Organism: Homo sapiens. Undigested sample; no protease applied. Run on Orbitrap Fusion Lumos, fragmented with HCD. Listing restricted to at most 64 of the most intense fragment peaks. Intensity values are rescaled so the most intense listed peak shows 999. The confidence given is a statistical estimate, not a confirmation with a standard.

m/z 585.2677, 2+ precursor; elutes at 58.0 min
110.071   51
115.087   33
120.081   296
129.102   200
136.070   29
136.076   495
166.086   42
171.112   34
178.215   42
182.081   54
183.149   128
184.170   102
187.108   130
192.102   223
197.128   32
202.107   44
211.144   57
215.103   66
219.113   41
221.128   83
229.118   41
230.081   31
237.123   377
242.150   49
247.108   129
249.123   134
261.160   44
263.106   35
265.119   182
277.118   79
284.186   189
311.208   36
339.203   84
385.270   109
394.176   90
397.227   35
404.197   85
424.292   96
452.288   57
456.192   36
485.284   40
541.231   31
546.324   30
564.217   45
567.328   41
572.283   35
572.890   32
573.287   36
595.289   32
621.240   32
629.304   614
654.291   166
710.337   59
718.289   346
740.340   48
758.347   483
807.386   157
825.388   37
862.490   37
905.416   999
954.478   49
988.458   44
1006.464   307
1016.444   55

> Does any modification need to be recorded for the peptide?
The answer is no.

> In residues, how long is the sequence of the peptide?
9 residues long.

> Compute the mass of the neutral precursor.
M = (m/z − 1.00728) × 2 = 1168.521 Da.

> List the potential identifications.
YTFEGARYY
Est. probability: 0.99

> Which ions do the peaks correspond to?
y7 905.416
y5 629.304
immonium Y 136.076
y6 758.347
a2 237.123
y8 1006.464
immonium F 120.081
b2 265.119
b7-H2O 807.386
int(TF) 249.123
b2-H2O 247.108
b3-H2O 394.176
b7-H2O^2 404.197
int(TF-CO) 221.128
int(FE) 277.118
y1 182.081
y6-H2O 740.340
b8 988.458
b7 825.388
y4 572.283
b4 541.231